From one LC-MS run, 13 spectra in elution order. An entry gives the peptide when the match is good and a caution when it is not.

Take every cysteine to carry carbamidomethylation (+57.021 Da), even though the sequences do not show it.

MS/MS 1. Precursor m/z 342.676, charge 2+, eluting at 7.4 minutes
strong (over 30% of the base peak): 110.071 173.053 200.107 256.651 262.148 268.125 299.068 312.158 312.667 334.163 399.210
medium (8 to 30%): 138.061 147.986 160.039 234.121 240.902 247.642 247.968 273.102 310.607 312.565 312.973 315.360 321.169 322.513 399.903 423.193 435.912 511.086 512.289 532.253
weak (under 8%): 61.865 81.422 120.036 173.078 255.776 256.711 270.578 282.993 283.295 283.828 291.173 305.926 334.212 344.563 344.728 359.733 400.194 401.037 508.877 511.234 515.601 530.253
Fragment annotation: none
Sequences that fit: no peptide assigned

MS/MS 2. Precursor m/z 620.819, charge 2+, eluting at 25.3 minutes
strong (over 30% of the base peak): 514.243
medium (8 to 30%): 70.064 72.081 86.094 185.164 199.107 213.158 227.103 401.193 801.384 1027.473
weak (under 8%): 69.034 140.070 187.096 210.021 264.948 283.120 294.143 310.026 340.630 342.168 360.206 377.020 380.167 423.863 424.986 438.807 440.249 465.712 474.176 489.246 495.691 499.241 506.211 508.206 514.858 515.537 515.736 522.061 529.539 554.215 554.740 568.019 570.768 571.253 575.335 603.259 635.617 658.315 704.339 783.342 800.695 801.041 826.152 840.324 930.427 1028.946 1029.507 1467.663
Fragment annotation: none
Sequences that fit: unassigned

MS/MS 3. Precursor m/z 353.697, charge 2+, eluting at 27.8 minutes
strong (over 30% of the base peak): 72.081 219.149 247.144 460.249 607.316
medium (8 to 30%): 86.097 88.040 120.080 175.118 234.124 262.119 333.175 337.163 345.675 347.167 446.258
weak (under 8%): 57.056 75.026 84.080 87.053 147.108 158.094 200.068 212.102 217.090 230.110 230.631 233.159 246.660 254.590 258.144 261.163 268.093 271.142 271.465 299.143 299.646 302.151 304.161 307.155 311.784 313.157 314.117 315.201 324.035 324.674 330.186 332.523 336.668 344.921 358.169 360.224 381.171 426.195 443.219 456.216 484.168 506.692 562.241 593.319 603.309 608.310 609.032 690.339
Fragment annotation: none
Sequences that fit: no peptide assigned

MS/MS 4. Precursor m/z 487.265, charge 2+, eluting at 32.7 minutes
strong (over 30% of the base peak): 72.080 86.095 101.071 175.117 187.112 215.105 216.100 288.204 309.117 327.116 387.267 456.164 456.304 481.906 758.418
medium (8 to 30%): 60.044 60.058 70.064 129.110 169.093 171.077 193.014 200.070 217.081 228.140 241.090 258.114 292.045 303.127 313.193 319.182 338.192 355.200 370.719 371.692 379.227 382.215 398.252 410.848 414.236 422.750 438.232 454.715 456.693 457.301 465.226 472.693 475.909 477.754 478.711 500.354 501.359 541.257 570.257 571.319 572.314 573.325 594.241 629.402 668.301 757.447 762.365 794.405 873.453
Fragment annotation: y1 175.117, y2 288.204, y3 387.267, y4 500.354, y5 629.402, y6 757.447, y6^2 379.227, y7^2 422.750, b2 217.081, y6-17^2 370.719, y7-17^2 414.236, b4-18 456.164, Imm-S 60.044, Imm-V 72.080, Imm-L/I 86.095, Imm-Q 101.071
Sequences that fit:
* ESQEIVIR (0.95)
Modifications: none | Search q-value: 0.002 | Protein: Protein translation factor SUI1 homolog (tif1_1, I3R673) | Species: Haloferax mediterranei | Order not shown by the fragments: none

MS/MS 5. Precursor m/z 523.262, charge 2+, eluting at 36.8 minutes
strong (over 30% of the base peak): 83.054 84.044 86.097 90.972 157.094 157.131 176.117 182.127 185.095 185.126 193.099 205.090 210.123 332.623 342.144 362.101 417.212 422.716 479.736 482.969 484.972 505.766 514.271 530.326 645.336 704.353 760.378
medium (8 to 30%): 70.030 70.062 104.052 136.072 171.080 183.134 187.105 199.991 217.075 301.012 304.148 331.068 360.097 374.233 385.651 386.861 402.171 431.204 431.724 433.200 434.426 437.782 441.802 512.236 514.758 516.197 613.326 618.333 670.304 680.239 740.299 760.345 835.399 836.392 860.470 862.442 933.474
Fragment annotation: none
Sequences that fit: unknown

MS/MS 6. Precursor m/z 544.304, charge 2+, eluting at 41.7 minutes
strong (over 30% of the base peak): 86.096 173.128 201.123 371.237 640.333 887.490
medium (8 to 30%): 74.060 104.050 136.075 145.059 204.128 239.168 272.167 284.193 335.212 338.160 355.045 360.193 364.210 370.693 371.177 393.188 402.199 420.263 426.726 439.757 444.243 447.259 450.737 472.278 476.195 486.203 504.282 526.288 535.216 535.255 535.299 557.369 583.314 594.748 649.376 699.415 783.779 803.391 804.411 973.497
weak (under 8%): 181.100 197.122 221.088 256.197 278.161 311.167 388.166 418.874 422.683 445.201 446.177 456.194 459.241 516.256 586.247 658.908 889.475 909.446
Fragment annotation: none
Sequences that fit: unknown

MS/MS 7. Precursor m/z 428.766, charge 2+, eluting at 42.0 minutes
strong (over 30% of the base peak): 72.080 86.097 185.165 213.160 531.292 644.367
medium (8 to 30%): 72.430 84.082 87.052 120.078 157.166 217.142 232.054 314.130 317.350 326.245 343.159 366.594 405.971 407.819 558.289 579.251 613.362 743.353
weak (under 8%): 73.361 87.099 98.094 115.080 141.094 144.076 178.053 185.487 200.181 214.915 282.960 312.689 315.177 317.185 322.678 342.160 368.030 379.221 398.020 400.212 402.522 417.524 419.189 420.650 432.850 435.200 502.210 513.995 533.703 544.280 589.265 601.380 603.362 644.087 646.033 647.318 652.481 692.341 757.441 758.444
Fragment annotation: none
Sequences that fit: no reliable match

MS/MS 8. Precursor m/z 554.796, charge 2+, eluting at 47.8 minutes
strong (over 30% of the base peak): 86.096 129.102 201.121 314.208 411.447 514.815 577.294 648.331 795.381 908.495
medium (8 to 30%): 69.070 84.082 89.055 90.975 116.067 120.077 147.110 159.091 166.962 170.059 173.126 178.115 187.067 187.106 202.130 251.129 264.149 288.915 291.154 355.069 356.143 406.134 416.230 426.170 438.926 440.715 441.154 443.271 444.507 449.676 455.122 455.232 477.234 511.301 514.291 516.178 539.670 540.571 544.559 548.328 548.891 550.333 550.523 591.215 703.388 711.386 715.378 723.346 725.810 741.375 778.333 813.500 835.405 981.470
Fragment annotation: y7 577.294, y8 648.331, b2 201.121, b3 314.208, y1-18 129.102, y2-17 187.106, b4-18 443.271, a2 173.126, Imm-L/I 86.096
Sequences that fit:
* SLIFAGGTASGK (0.60)
* something unlisted (0.40)

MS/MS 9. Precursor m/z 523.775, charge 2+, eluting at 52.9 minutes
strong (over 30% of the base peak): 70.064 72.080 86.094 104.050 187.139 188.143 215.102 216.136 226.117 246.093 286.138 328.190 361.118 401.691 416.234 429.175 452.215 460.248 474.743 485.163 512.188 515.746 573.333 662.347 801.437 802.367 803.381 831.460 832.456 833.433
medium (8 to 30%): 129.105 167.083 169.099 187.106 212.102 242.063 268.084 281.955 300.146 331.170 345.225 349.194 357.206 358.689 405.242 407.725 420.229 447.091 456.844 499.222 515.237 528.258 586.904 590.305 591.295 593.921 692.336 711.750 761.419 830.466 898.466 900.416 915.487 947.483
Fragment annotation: y3 349.194, y4 420.229, y6 662.347, y7 761.419, y8 832.456, y9 947.483, b2 215.102, b3 286.138, y8-18^2 407.725, a2 187.106, Imm-V 72.080, Imm-L/I 86.094, Imm-M 104.050
Sequences that fit:
* VDAVELAAMK (0.70)
* something unlisted (0.30)
Probable second peptide in the scan: MNDLIDVAR (2+, m/z 523.77): y3 345.225, b3 361.118, y4 460.248, y5 573.333, y8 915.487

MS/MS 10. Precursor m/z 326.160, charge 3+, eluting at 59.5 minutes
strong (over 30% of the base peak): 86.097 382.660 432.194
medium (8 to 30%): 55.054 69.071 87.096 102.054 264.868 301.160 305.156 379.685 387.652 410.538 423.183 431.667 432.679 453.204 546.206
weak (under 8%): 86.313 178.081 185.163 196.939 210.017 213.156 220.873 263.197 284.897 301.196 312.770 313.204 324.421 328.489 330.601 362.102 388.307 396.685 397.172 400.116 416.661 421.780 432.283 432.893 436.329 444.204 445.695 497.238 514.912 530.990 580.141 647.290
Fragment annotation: none
Sequences that fit: no confident match

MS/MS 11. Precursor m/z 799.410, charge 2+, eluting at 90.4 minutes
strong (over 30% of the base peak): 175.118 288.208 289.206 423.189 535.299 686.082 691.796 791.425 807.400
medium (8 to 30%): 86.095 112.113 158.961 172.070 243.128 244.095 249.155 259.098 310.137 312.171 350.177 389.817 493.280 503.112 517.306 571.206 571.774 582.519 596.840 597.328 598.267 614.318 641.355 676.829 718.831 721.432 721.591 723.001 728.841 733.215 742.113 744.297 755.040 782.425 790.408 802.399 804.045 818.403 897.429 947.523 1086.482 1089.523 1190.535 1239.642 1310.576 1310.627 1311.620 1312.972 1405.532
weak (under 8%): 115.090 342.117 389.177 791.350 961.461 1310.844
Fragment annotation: none
Sequences that fit: unassigned

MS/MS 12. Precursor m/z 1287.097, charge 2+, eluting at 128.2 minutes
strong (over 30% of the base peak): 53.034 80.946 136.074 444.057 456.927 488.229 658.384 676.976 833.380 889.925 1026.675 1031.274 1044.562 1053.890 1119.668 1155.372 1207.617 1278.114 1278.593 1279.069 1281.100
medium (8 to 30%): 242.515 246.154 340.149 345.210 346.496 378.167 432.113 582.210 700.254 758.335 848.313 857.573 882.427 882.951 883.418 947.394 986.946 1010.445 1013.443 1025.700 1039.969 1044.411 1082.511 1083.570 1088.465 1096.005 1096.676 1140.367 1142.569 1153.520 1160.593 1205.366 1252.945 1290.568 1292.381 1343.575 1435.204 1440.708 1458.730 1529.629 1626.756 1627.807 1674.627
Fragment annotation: none
Sequences that fit: no reliable match

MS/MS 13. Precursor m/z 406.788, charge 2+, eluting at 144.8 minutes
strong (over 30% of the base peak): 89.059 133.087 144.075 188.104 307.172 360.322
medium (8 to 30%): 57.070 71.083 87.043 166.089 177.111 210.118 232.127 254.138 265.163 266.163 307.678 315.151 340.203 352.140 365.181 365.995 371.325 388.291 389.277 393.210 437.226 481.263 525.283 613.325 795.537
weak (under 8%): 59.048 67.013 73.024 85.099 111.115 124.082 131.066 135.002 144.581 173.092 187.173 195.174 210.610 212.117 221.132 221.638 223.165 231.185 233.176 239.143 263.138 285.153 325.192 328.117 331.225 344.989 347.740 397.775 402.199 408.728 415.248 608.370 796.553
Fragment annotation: none
Sequences that fit: no reliable match

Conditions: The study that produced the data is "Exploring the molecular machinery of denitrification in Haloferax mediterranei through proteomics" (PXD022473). The sample was prepared from Haloferax mediterranei ATCC 33500. Membrane pellet solubilised with Triton X-100, enriched by DEAE-Sepharose then Q-Sepharose; TCA precipitation, reduction, alkylation, trypsin in-solution digestion, C18 desalting; Agilent 1290 LC with AdvanceBio peptide mapping column, 6550 QTOF, positive ESI, Auto MS/MS top 20. Recorded for this sample: strain: R-4 (ATCC 33500); material: membrane fraction (detergent micelles); genotype: wild type; treatment: anaerobic with 50 mM nitrate (denitrifying); time: 6 days anaerobic incubation; medium: 20% salt water with 0.5% yeast extract; extract: Triton X-100 solubilised membrane proteins; method: reversed-phase peptide LC, positive ESI QTOF, Auto MS/MS. Digestion was done with trypsin. Acquired with CID fragmentation.